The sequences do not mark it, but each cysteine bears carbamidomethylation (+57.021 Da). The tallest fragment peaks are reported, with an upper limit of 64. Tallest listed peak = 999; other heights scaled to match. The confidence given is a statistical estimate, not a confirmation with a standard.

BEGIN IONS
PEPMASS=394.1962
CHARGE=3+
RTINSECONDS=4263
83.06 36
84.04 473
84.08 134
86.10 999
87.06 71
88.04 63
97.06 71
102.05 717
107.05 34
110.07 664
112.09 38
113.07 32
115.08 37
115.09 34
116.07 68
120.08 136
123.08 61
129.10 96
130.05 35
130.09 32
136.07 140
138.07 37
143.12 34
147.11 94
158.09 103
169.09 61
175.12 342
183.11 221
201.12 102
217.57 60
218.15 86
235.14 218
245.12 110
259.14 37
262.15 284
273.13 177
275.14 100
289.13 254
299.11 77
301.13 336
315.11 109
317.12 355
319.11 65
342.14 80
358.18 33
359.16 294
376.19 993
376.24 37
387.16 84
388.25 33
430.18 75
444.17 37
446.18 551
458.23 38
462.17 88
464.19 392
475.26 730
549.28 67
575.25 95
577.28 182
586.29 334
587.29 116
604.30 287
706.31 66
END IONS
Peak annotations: 175.12 y1 +R; 262.15 y2 +S; 376.19 y3 +N; 475.26 y4 +V; 604.30 y5 +E; 317.12 b2 +H(ox)Y; 464.19 b3 +F; 577.28 b4 +I; 706.31 b5 +E; 158.09 y1-NH3; 245.12 y2-NH3; 358.18 y3-H2O; 359.16 y3-NH3; 458.23 y4-NH3; 586.29 y5-H2O; 299.11 b2-H2O; 446.18 b3-H2O; 289.13 a2; 549.28 a4; 84.04 immonium E-H2O; 86.10 immonium L/I; 87.06 immonium N; 102.05 immonium E; 110.07 immonium H; 112.09 immonium R-NH3; 120.08 immonium F; 136.07 immonium Y
Interpretation: H(ox)YFIEVNSR
Reliability: 70%
Precursor neutral mass: 1179.567 Da

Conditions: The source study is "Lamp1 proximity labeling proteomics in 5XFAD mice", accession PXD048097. The sample was taken from Mus musculus. Digestion protease: trypsin. Acquisition: HCD on Q Exactive.